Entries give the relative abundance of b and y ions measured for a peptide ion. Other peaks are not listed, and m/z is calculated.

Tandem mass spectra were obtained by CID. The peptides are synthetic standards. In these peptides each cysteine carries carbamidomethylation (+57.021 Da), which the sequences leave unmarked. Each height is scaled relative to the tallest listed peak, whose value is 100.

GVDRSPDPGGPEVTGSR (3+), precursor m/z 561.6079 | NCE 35
319.172;14 (y3),
364.172;9 (b7^2),
373.196;80 (y7^2),
401.706;20 (y8^2),
412.698;4 (b8^2),
420.220;32 (y4),
428.225;1 (b4),
441.209;8 (b9^2),
469.720;53 (b10^2),
478.743;100 (y10^2),
515.257;3 (b5),
518.246;5 (b11^2),
519.289;20 (y5),
582.768;19 (b12^2),
584.783;4 (y12^2),
628.299;2 (y13^2),
632.302;40 (b13^2),
648.331;6 (y6),
682.826;21 (b14^2),
706.350;3 (y14^2),
711.336;2 (b15^2),
727.337;67 (b7),
745.384;25 (y7),
754.852;3 (b16^2),
763.863;26 (y15^2),
802.405;6 (y8),
859.427;6 (y9),
881.411;14 (b9),
938.433;31 (b10),
956.480;5 (y10)

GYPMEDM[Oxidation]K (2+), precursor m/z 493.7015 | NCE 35
221.092;5 (b2),
294.148;2 (y2),
383.659;100 (y6^2),
669.258;1 (y5),
766.311;22 (y6)

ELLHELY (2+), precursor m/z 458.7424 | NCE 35
182.081;74 (y1),
243.134;20 (b2),
247.142;1 (b4^2),
295.165;5 (y2),
311.663;2 (b5^2),
337.679;2 (y5^2),
356.218;1 (b3),
368.205;11 (b6^2),
394.221;2 (y6^2),
424.208;3 (y3),
493.277;8 (b4),
561.267;5 (y4),
622.320;9 (b5),
674.351;43 (y5),
735.404;100 (b6)

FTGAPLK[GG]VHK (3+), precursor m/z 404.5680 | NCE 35
249.123;16 (b2),
383.240;1 (y3),
418.261;9 (y6^2),
453.780;1 (y7^2),
482.290;100 (y8^2),
533.296;25 (b9^2)

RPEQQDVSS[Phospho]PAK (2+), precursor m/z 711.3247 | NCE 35
254.161;42 (b2),
315.203;43 (y3),
383.204;12 (b3),
392.168;1 (y7^2),
427.212;3 (b7^2),
470.728;1 (b8^2),
482.201;6 (y4),
511.262;7 (b4),
520.226;2 (y9^2),
554.227;4 (b9^2),
569.233;10 (y5),
584.748;3 (y10^2),
633.274;6 (y11^2),
638.272;15 (b11^2),
639.321;12 (b5),
668.302;31 (y6),
754.348;100 (b6),
783.328;6 (y7),
853.416;50 (b7),
940.448;14 (b8),
1039.446;2 (y9),
1107.447;2 (b9),
1168.488;23 (y10),
1265.541;2 (y11),
1275.536;6 (b11)

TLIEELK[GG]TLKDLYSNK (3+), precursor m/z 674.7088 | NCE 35
215.139;12 (b2),
328.223;4 (b3),
348.188;2 (y3),
434.232;4 (y7^2),
457.266;3 (b4),
490.774;2 (y8^2),
511.251;6 (y4),
541.298;10 (y9^2),
586.308;2 (b5),
624.335;5 (y5),
642.382;5 (b10^2),
662.367;11 (y10^2),
699.392;3 (b6),
699.896;3 (b11^2),
718.909;7 (y11^2),
739.362;15 (y6),
756.438;4 (b12^2),
783.430;19 (y12^2),
837.969;2 (b13^2),
847.952;58 (y13^2),
867.457;2 (y7),
881.485;5 (b14^2),
904.494;100 (y14^2),
938.507;1 (b15^2),
941.530;4 (b7),
961.036;3 (y15^2),
1155.662;4 (b9)

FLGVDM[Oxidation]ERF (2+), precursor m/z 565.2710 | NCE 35
166.086;4 (y1),
261.160;25 (b2),
318.181;11 (b3),
322.187;5 (y2),
357.150;3 (y5^2),
417.250;13 (b4),
435.195;11 (y7^2),
451.230;5 (y3),
482.731;65 (b8^2),
491.737;66 (y8^2),
532.277;8 (b5),
598.265;9 (y4),
679.312;3 (b6),
713.292;45 (y5),
808.355;3 (b7),
812.361;7 (y6),
869.382;100 (y7),
964.456;7 (b8),
982.466;2 (y8)